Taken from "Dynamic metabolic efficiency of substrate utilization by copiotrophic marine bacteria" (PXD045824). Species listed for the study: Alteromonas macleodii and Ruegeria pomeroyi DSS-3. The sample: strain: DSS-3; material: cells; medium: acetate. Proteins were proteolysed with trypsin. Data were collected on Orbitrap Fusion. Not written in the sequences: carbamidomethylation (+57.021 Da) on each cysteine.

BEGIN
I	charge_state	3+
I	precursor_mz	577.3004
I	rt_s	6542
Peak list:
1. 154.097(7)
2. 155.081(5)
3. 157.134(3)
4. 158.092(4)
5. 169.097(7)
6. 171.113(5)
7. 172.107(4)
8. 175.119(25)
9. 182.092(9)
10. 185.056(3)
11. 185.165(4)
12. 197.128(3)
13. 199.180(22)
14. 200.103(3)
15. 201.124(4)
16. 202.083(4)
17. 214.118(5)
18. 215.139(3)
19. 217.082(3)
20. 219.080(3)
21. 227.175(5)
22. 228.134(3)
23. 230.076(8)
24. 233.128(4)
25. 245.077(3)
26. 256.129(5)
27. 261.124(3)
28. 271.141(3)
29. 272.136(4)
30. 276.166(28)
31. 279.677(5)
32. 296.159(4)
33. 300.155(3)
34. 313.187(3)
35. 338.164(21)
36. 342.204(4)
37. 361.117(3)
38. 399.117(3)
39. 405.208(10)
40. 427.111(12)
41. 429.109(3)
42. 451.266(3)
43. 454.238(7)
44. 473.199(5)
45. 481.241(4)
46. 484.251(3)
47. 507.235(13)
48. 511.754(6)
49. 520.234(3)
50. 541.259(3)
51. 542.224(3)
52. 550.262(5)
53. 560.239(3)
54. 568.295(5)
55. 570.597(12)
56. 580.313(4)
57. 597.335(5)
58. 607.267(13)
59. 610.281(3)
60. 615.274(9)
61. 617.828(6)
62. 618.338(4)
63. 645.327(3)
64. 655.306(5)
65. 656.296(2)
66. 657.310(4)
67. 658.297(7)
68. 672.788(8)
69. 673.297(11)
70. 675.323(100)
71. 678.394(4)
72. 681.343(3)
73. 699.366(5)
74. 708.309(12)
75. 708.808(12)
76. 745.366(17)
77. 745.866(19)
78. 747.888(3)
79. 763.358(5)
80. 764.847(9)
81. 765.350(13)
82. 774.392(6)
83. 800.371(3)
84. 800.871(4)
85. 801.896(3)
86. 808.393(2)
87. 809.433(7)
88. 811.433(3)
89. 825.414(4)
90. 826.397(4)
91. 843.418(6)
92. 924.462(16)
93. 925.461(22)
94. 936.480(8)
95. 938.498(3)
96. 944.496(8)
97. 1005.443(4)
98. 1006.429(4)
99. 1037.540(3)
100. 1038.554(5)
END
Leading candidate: NDSGVSIIGLVPASMNR, very strong
Modified residues: none; Theoretical neutral mass: 1728.8829 Da; Precursor error: -2.0 ppm; Share of listed intensity explained: 33%; Protein: OmpA domain protein (SPO3631, Q5LMD3); Protein positions: 112-128; Order not shown by the fragments: N1-D2, S3-V5, S6-I8, P12-A13, S14-N16
Annotation: [(175.119, "y1"), (507.235, "y4"), (675.323, "y6"), (338.164, "y6^2+"), (774.392, "y7"), (944.496, "y9"), (230.076, "b2"), (473.199, "b5"), (843.418, "b9"), (158.092, "y1-NH3"), (272.136, "y2-NH3"), (657.310, "y6-H2O"), (658.297, "y6-NH3"), (542.224, "b6-H2O"), (655.306, "b7-H2O"), (825.414, "b9-H2O"), (826.397, "b9-NH3"), (938.498, "b10-H2O"), (1038.554, "b11-NH3"), (202.083, "a2"), (256.129, "PAS internal")]